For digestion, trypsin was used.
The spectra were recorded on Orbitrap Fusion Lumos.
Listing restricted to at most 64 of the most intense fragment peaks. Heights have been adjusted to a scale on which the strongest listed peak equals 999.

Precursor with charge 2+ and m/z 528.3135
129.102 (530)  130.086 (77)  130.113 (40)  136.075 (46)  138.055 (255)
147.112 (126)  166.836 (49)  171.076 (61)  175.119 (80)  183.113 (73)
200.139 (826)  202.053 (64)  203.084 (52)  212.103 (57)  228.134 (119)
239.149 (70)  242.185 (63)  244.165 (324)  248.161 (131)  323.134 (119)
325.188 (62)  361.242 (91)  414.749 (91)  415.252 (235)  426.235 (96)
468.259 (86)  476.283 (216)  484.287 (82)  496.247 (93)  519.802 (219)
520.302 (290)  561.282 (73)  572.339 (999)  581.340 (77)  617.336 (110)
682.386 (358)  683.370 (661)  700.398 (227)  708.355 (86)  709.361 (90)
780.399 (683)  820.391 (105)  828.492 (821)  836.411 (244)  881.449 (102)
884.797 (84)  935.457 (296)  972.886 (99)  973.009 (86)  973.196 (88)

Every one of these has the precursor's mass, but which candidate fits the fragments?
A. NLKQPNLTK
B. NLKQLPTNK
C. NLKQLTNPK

NLKQPNLTK, option A.

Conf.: confident, 99%
Interpreted peaks:
  129.102 y1-H2O
  130.086 y1-NH3
  147.112 y1
  200.139 a2
  212.103 internal PN
  228.134 b2
  242.185 internal LK
  248.161 y2
  325.188 internal PNL
  361.242 y3
  414.749 y7²⁺
  426.235 internal PNLT
  468.259 internal KQPN
  484.287 b4
  519.802 precursor-NH3²⁺
  572.339 y5
  581.340 b5
  682.386 y6-H2O
  683.370 y6-NH3
  700.398 y6
  828.492 y7